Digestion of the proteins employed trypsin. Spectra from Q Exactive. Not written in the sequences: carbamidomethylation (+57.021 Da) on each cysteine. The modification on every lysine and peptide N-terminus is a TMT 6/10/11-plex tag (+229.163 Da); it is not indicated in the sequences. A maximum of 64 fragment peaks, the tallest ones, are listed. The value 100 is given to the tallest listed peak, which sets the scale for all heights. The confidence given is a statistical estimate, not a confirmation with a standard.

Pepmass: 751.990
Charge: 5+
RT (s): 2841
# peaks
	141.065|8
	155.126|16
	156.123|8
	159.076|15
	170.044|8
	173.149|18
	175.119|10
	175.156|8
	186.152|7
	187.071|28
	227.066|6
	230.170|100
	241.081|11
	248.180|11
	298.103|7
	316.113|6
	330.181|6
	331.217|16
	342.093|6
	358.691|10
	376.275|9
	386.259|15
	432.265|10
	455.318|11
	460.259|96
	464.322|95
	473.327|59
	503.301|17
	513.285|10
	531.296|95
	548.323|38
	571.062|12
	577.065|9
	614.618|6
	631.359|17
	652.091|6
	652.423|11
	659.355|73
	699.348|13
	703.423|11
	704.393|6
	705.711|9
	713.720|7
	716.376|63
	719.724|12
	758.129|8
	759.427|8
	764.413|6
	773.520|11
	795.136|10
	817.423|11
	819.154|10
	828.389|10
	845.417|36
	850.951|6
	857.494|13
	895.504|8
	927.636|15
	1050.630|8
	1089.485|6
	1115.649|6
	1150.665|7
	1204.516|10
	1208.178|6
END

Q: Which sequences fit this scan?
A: TEAQGEEDDAEGQDQDKKS(+79.97)PKPK
P(correct): 99%
Next best: none

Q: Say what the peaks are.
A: {"230.170": "whole tag", "460.259": "b2", "464.322": "y4 2+", "531.296": "b3", "659.355": "b4", "716.376": "b5", "473.327": "y2", "845.417": "b6", "187.071": "internal GE", "503.301": "a3", "631.359": "a4", "331.217": "b1", "927.636": "y4", "159.076": "internal GE-CO", "699.348": "b5-NH3", "455.318": "y2-H2O", "817.423": "a6", "828.389": "b6-NH3", "432.265": "a2", "1204.516": "b9", "513.285": "b3-H2O", "376.275": "y1", "298.103": "internal GEE-H2O", "316.113": "internal GEE", "1089.485": "b8"}

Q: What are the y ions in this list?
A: y1, y2 and y4.

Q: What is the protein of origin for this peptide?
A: Isoform 2 of AP-3 complex subunit delta-1 (AP3D1, O14617-2), residues 810 to 832; it is shared, with other genes numbering 1.